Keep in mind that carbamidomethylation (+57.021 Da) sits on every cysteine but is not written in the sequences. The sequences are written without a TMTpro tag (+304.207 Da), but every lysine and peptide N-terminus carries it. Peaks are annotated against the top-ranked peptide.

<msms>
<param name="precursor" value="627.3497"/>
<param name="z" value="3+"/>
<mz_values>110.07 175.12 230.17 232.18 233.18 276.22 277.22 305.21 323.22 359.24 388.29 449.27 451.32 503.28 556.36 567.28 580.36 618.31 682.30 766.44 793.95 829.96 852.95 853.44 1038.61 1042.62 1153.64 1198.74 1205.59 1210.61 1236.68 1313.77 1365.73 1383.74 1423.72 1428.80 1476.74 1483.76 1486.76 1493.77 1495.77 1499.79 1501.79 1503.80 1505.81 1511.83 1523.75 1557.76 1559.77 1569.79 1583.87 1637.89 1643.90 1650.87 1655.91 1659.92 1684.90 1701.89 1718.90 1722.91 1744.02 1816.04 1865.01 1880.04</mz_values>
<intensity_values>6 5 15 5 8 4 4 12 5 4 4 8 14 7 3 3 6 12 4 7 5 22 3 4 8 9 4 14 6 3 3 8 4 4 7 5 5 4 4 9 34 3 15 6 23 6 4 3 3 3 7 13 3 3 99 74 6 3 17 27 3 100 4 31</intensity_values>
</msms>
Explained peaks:
ion	m/z
y1 +K	451.32
y2 +E	580.36
y3 +W	766.44
y4 +K	1198.74
y5 +D	1313.77
y6 +D	1428.80
b2 +M(+15.99)D	567.28
b3 +D	682.30
b2-CH4SO	503.28
b3-CH4SO	618.31
b5-CH4SO	1236.68
b6-CH4SO	1365.73
p	1880.04
tag ion	305.21
Possible sequences:
* M(+15.99)DDKWEK	highly likely
Modified residues: oxidation on M1
Mass error: -3.1 ppm
Matched intensity: 17%
Bond coverage: 6 of 6
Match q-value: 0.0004
Organism: Python bivittatus
Observed mass: 1879.027 Da

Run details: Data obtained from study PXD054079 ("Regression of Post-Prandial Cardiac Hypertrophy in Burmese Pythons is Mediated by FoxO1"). The specimen is from Python bivittatus. The sample: material: heart ventricle tissue; mixed: pooled feeding timepoints (TMT multiplex). Proteolysis was carried out with trypsin. Spectra were acquired on Q Exactive HF-X. Fragment m/z values are singly charged equivalents where a charge could be assigned, and as recorded otherwise.